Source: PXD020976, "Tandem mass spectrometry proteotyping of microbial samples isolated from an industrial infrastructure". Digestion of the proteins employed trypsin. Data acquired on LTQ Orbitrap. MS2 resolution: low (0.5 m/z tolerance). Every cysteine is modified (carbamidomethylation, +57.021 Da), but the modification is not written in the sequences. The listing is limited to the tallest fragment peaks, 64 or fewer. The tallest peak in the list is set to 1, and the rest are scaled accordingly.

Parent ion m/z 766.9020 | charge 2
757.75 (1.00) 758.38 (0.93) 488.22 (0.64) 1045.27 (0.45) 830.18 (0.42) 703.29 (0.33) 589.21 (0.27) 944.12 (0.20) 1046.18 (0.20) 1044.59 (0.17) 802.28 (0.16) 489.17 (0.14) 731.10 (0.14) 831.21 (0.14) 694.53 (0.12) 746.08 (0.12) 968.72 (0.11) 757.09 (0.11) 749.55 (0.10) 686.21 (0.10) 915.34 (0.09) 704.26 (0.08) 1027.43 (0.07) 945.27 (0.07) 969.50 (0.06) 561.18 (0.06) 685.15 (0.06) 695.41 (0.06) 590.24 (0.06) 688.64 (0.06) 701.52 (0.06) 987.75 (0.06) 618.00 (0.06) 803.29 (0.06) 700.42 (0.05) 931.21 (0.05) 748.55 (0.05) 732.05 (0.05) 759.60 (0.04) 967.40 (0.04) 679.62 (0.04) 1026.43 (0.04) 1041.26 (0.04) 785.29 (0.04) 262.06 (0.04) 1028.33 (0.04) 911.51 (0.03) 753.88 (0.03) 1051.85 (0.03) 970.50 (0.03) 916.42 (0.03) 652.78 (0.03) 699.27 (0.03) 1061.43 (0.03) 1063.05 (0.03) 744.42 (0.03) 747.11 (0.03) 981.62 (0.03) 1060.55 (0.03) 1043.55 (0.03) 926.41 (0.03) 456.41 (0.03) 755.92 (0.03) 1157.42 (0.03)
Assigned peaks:
- 262.06: y2 +SR
- 488.22: y4 +PE
- 589.21: y5 +T
- 703.29: y6 +N
- 802.28: y7 +V
- 915.34: y8 +L
- 1044.59: y9 +E
- 1157.42: y10 +I
- 652.78: y11^2 +F
- 731.10: b6
- 830.18: b7 +V
- 1045.27: b9 +NT
- 685.15: y6-H2O
- 686.21: y6-NH3
- 785.29: y7-NH3
- 1026.43: y9-H2O
- 926.41: b8-H2O
- 757.75: prec-H2O^2
- 704.26: y6 isotope
- 732.05: b6 isotope
- 803.29: y7 isotope
- 831.21: b7 isotope
- 1046.18: b9 isotope
Rank 1: DLFIELVNTPESR
Probability correct: 99%
Precursor error: +0.8 ppm
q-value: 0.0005
Residues the ladder does not order: D1-L2, P10-E11, S12-R13